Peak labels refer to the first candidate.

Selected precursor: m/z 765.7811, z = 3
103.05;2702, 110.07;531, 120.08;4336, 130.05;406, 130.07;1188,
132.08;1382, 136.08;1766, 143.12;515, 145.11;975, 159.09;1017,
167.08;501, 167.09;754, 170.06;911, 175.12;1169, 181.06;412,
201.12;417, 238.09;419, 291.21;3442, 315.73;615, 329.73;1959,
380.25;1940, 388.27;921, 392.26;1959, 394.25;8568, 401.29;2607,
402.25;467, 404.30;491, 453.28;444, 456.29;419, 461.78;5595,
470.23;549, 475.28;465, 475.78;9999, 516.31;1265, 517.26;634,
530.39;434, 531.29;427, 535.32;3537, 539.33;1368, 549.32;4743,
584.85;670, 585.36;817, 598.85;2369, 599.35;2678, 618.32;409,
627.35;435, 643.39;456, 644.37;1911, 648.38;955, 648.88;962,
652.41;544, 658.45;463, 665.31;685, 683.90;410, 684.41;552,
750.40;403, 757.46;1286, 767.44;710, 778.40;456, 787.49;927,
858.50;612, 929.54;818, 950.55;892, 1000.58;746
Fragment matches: 175.12 (y1 +R), 401.29 (y3 +II), 516.31 (y4 +D), 644.37 (y5 +Q), 757.46 (y6 +L), 858.50 (y7 +T), 929.54 (y8 +A), 1000.58 (y9 +A), 530.39 (b2 +[iTRAQ4plex]-LK[iTRAQ4plex]), 658.45 (b3 +Q), 329.73 (b3^2), 787.49 (b4 +E), 394.25 (b4^2), 950.55 (b5 +Y), 475.78 (b5^2), 549.32 (b6^2 +F), 598.85 (b7^2 +V), 648.38 (b8^2 +V), 683.90 (b9^2 +A), 627.35 (y5-NH3), 120.08 (F immonium), 136.08 (Y immonium), 145.11 (cleaved tag), 599.35 (b7^2 13C), 648.88 (b8^2 13C), 684.41 (b9^2 13C)
Top hit: [iTRAQ4plex]-LK[iTRAQ4plex]QEYFVVAATLQDIIR, probability 0.99
Calculated monoisotopic mass: 2294.3242 Da; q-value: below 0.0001; Neutral mass: 2294.321 Da; Stretches of unproven order: L1-K2

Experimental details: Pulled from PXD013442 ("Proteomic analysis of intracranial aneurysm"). The sample was taken from Homo sapiens. Recorded for this sample: material: brain vessel tissue; groups in itraq mix: control and three intracranial aneurysm subgroups (pooled). The peptides come from proteins digested with trypsin. Tandem mass spectra were obtained on LTQ Orbitrap by means of HCD fragmentation.